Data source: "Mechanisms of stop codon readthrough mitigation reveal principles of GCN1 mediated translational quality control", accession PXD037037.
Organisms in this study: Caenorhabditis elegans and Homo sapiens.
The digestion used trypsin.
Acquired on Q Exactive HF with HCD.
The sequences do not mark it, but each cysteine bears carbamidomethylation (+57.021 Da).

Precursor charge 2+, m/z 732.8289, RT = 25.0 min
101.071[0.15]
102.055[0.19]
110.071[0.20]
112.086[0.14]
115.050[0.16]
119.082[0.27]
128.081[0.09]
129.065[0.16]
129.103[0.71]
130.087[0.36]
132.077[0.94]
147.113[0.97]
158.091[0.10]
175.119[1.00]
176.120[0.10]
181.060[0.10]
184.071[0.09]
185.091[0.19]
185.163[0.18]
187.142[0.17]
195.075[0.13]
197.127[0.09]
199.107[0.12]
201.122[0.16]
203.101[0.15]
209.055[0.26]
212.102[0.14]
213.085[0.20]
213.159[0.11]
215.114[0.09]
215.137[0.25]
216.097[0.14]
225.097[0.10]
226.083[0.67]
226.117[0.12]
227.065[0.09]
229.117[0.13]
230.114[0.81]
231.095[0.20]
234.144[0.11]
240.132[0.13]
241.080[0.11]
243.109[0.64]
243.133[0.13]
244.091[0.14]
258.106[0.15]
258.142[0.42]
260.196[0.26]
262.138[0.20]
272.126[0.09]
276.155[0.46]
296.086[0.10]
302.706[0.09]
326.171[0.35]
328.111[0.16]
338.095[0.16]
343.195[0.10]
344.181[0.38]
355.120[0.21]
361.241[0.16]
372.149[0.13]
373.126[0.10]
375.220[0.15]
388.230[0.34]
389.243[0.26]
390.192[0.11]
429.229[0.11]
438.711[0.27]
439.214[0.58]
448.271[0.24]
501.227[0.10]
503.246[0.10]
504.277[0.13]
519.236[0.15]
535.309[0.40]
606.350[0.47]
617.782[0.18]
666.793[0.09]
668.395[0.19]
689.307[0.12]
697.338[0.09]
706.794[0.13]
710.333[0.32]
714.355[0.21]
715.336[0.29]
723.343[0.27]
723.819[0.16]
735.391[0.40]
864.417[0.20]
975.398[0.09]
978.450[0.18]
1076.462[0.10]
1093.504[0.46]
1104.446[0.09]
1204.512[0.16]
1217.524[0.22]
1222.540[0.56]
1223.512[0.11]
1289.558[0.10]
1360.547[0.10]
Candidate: NQEDNEEASSTLK, very strong
Chemical formula: C57H93N17O28
Matched intensity: 34%
Cleavages seen: 10 of 12
Residues the ladder does not order: N1-Q2, D4-N5
Identified fragments: 101.071 (imm. Q), 102.055 (imm. E), 129.103 (y1-H2O), 130.087 (y1-NH3), 147.113 (y1), 215.114 (a2), 225.097 (b2-H2O), 226.083 (b2-NH3), 243.109 (b2), 260.196 (y2), 355.120 (b3-NH3), 361.241 (y3), 372.149 (b3), 448.271 (y4), 535.309 (y5), 606.350 (y6), 666.793 (y12-H2O(2+)), 723.819 (precursor-H2O(2+)), 735.391 (y7), 864.417 (y8), 1076.462 (y10-NH3), 1093.504 (y10), 1204.512 (y11-H2O), 1222.540 (y11)